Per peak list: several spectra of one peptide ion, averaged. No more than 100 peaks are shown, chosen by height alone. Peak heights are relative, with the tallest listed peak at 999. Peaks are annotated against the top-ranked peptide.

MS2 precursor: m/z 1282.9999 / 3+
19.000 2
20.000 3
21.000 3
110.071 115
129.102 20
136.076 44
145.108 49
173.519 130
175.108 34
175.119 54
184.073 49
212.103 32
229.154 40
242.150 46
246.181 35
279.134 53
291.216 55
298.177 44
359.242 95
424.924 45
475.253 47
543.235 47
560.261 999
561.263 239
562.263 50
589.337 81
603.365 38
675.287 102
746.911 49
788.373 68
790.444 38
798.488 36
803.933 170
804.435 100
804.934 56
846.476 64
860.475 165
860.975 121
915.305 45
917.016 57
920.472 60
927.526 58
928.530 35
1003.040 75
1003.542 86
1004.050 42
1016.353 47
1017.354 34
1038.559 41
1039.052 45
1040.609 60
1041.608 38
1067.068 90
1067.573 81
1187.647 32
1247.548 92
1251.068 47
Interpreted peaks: y1 (175.119), y4 (560.261), y5 (675.287), y6 (788.373), y10 (1247.548), b2 (359.242), b6 (798.488), b7 (927.526), b8 (1040.609), b9^2+ (589.337), b12^2+ (746.911), b13^2+ (803.933), b14^2+ (860.475), b15^2+ (917.016), b17^2+ (1003.040), b18^2+ (1038.559), b19^2+ (1067.068), b21^2+ (1187.647), y4-NH3 (543.235), int. LQ (242.150), imm H (110.071), cleaved tag (145.108), y4 isotope (561.263), y4 2nd isotope (562.263), b13^2+ isotope (804.435), b13^2+ 2nd isotope (804.934), b14^2+ isotope (860.975), b7 isotope (928.530), b17^2+ isotope (1003.542), b17^2+ 2nd isotope (1004.050), b18^2+ isotope (1039.052), b8 isotope (1041.608), b19^2+ isotope (1067.573)
Assignment: (itraq4)-TLPTLQELHLSDNLLGDAGLQLLC(cam)EGLLDPQC(cam)R (prob. 0.99)
Mods: an iTRAQ 4-plex tag on the N-terminus, carbamidomethylation on C24 and carbamidomethylation on C32; Molecular formula: C163[13C]3H276N45[15N]O54S2; Theoretical neutral mass: 3845.9777 Da; Explained intensity: 77%; Backbone bonds with an ion: 18 of 32; Order taken from the database: T1-L2, P3-Q6, L10-D12, G16-D17, L20-Q21, C24-L27, P30-C32

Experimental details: The sample was prepared from Plasmodium falciparum. The method of fragmentation was HCD.